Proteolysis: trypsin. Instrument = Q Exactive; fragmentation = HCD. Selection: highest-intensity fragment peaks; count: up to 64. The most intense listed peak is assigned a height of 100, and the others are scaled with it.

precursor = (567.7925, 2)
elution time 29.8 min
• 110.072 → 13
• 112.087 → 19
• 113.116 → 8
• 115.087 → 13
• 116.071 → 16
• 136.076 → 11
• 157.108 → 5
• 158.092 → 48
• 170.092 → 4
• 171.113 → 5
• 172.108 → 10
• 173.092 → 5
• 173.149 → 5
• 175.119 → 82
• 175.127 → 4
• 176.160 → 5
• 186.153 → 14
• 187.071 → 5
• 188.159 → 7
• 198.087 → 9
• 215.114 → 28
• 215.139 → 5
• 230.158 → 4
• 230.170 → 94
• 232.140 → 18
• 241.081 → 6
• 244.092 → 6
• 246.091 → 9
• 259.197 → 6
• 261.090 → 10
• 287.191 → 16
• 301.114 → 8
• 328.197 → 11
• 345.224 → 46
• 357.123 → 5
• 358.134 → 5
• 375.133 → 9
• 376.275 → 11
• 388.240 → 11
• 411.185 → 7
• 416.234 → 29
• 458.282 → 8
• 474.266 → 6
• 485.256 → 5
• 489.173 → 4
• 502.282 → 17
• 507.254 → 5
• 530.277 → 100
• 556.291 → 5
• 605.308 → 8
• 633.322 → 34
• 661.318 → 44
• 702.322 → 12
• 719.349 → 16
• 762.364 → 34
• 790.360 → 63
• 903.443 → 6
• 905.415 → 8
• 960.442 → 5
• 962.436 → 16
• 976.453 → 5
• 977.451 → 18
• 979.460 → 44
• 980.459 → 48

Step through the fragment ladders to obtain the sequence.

The precursor's neutral mass is 1133.570 Da, given m/z 567.7925 and charge 2+.

y ions read from the C-terminal end; the starting point is water plus a proton (19.018):
y1 175.119: +156.101 = R
y2 232.140: +57.021 = G
y3 345.224: +113.084 = L/I
y4 474.266: +129.042 = E
y5 605.308: +131.042 = M
y6 719.349: +114.041 = N
Interval from the last y ion to the full peptide (MH+): 415.23 = a gap consistent with W, or A + D, or E + G, after taking off the terminal +229.16

With a proton (1.007) as the starting point, the b ladder from the N-terminus reads:
b1 287.191: +286.184 = G with the terminal +229.16
b2 416.234: +129.043 = E
b3 530.277: +114.043 = N
b4 661.318: +131.041 = M
b5 790.360: +129.042 = E
b6 903.443: +113.083 = L/I
Between the last b ion and the whole peptide (MH+ - H2O): 213.12 = a gap consistent with G + R, or N + V

The peptide that matches is (+229.16)-GENMELGR, with a calculated mass of 1133.570 Da. Note that the steps do not separate L from I.

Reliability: 0.99
What each peak is:
112.087 → imm. R-NH3
157.108 → y1-H2O
158.092 → y1-NH3
171.113 → LG internal
175.119 → y1
215.114 → y2-NH3
230.170 → cleaved tag
232.140 → y2
244.092 → EN internal
246.091 → NM internal
259.197 → a1
261.090 → ME internal
287.191 → b1
328.197 → y3-NH3
345.224 → y3
357.123 → ENM-H2O internal
375.133 → ENM internal
388.240 → a2
416.234 → b2
474.266 → y4
502.282 → a3
530.277 → b3
605.308 → y5
633.322 → a4
661.318 → b4
702.322 → y6-NH3
719.349 → y6
762.364 → a5
790.360 → b5
903.443 → b6